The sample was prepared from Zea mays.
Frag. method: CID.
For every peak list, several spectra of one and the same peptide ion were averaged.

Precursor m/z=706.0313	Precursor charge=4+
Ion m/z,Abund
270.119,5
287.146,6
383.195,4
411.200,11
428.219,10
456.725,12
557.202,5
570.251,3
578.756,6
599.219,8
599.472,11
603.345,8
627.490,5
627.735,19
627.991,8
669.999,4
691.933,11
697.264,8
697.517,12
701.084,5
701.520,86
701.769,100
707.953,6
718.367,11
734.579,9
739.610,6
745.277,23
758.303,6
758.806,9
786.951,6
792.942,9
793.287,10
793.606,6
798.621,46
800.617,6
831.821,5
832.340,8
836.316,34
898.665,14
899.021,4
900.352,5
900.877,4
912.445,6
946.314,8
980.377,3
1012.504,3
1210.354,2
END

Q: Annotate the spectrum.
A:
m/z 603.35: y5
m/z 718.37: y6
m/z 912.45: y8
m/z 456.73: y8++
m/z 578.76: y10++
m/z 758.30: y13++
m/z 831.82: y14++
m/z 900.35: y15++
m/z 980.38: y16++
m/z 691.93: y17+++
m/z 745.28: y18+++
m/z 798.62: y19+++
m/z 599.22: y19++++
m/z 836.32: y20+++
m/z 627.49: y20++++
m/z 428.22: b3
m/z 411.20: b3-NH3
m/z 570.25: b4-H2O
m/z 946.31: b14-H2O++
m/z 287.15: a2
m/z 701.52: precursor-H2O++++
m/z 701.77: precursor-NH3++++
m/z 599.47: y19++++ isotope
m/z 758.81: y13++ isotope

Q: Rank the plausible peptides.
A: QWLC[+57.0215]C[+57.0215]NC[+57.0215]HFDDEEDGHDKEQAK
Confidence: near certain